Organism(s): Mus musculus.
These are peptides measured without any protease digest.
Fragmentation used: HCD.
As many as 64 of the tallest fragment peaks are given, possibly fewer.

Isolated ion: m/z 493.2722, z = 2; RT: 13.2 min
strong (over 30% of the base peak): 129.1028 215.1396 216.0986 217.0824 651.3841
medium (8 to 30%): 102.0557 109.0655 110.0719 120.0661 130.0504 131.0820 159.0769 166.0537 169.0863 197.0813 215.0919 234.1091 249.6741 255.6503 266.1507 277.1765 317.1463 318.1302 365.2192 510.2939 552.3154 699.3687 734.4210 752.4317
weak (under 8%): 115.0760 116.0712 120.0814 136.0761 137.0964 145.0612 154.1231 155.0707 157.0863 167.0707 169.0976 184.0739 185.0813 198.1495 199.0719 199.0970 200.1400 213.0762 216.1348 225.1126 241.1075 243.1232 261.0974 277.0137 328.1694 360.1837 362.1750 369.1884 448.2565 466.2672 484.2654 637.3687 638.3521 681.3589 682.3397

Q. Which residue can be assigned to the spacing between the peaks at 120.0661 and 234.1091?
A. Difference 114.0430, in line with asparagine (N) (residue mass 114.0429).

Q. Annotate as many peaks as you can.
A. 120.0661 -> y1; 234.1091 -> y2; 699.3687 -> y7; 159.0769 -> b2; 552.3154 -> b6; 651.3841 -> b7; 752.4317 -> b8; 102.0557 -> y1-H2O; 216.0986 -> y2-H2O; 217.0824 -> y2-NH3; 317.1463 -> y3-H2O; 318.1302 -> y3-NH3; 681.3589 -> y7-H2O; 682.3397 -> y7-NH3; 734.4210 -> b8-H2O; 131.0820 -> a2; 484.2654 -> p-H2O++; 266.1507 -> internal-PPA; 365.2192 -> internal-PPAV; 466.2672 -> internal-PPAVT

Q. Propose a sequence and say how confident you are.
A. SAKPPAVTNT (confidence 0.99)

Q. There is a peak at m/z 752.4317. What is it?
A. At m/z 752.4317: b8, corresponding to the first 8 residues (SAKPPAVT), charge 1+.

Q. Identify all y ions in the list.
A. y1, y2 and y7.

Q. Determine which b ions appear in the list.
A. b2, b6, b7 and b8.

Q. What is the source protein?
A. MAPK-interacting and spindle-stabilizing protein-like (Mapk1ip1l, Q8BH93), residues 16 to 25.